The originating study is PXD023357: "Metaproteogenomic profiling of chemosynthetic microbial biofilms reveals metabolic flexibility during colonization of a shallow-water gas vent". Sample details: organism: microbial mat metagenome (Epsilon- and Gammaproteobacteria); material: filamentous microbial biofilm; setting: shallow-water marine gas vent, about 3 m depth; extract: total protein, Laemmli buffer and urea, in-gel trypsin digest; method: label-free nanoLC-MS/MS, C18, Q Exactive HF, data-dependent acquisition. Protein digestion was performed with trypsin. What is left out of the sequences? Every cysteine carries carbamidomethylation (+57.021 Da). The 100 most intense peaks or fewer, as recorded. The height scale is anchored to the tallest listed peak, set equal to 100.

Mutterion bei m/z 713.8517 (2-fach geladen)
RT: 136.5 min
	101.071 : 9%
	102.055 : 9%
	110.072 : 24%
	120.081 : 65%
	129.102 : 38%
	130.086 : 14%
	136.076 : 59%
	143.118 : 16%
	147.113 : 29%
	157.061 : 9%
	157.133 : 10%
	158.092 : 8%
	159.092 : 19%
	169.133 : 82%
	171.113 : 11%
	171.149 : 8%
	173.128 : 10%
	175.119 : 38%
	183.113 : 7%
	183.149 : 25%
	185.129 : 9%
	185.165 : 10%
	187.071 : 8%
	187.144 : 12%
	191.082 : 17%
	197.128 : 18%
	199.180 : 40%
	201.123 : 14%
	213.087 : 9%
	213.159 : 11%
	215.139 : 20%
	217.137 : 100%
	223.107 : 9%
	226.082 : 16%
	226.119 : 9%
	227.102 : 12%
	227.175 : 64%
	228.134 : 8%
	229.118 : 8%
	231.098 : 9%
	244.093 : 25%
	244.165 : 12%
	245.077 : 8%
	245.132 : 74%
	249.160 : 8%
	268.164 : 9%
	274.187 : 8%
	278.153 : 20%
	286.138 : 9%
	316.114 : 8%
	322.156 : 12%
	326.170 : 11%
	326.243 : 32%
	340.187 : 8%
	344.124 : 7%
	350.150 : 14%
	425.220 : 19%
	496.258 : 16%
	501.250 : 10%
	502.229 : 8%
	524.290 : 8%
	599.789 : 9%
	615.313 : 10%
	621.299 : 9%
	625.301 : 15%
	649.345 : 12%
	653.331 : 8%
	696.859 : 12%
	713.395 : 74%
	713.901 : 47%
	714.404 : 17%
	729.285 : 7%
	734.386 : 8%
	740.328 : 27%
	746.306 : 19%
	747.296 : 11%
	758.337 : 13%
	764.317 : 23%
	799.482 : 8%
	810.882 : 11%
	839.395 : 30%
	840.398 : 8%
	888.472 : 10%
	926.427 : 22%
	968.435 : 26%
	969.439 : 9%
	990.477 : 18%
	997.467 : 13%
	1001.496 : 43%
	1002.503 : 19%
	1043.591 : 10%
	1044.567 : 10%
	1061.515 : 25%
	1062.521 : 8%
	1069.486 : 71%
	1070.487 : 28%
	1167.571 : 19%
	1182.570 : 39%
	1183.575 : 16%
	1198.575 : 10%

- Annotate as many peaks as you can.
  - 147.113: y1
- 278.153: y2
- 425.220: y3
- 625.301: y5
- 740.328: y6
- 839.395: y7
- 968.435: y8
- 1069.486: y9
- 1182.570: y10
- 245.132: b2
- 129.102: y1-H2O
- 130.086: y1-NH3
- 217.137: a2
- 286.138: internal VDA
- 316.114: internal DAE
- 102.055: E immonium
- 120.081: F immonium
- 840.398: y7 iso1
- 969.439: y8 iso1
- 1070.487: y9 iso1
- 1183.575: y10 iso1

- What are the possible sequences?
  - LMITEVDAEFMK - 98%

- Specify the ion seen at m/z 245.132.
  Peak m/z 245.132 -> b2: the first 2 residues (LM), charge 1+.

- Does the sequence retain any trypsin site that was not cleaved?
  None were missed.